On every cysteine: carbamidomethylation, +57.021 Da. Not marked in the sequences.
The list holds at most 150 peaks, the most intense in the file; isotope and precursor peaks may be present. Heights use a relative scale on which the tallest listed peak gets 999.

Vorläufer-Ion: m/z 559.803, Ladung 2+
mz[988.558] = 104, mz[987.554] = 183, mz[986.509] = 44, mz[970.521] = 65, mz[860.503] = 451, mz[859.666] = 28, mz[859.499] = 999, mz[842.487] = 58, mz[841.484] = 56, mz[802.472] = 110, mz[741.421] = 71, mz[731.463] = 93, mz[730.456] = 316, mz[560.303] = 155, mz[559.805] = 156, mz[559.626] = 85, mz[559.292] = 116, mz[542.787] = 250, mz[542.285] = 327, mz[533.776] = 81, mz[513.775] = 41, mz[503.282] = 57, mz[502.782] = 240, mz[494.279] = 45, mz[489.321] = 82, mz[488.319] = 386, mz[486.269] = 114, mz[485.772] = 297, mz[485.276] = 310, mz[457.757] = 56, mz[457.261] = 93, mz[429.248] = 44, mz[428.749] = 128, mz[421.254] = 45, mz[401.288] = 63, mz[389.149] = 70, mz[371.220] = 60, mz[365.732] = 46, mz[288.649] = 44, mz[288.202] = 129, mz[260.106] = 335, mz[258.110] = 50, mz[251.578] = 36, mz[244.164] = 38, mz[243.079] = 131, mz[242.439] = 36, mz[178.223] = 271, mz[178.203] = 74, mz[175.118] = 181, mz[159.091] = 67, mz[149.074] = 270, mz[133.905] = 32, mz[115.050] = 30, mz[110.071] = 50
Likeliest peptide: MQEK(+114.04)SILR 0.99
Monoisotopic mass: 1117.5914 Da | Explained intensity: 63% | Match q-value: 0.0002 | Source protein: Sodium/myo-inositol cotransporter (SLC5A3, P53794) | Residues: 567-574 | Organism: Homo sapiens | Observed mass: 1117.591 Da
Labelled peaks:
- y_1, 175.118
- b_2-NH3, 243.079
- QE internal, 258.110
- b_2, 260.106
- y_2, 288.202
- y_5++, 365.732
- b_3, 389.149
- y_3, 401.288
- y_7-H2O++, 485.276
- y_7-NH3++, 485.772
- y_7-NH3++ isotope, 486.269
- y_4, 488.319
- y_4 isotope, 489.321
- y_7++, 494.279
- parent++, 559.805
- parent++ isotope, 560.303
- y_5, 730.456
- y_5 isotope, 731.463
- y_6-H2O, 841.484
- y_6-H2O isotope, 842.487
- y_6, 859.499
- y_6 isotope, 860.503
- y_7-NH3, 970.521
- y_7, 987.554
- y_7 isotope, 988.558

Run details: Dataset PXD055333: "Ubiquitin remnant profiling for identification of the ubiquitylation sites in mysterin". Source organism: Homo sapiens. Experimental condition: strain: HEK293T; material: cells; genotype: mysterin ATPase mutant (K2426A/K2775A) overexpression; extract: K-ε-GG ubiquitin remnant peptide enrichment. Proteolysis was carried out with trypsin. The instrument in this experiment was Orbitrap Fusion Lumos; ions were fragmented by HCD.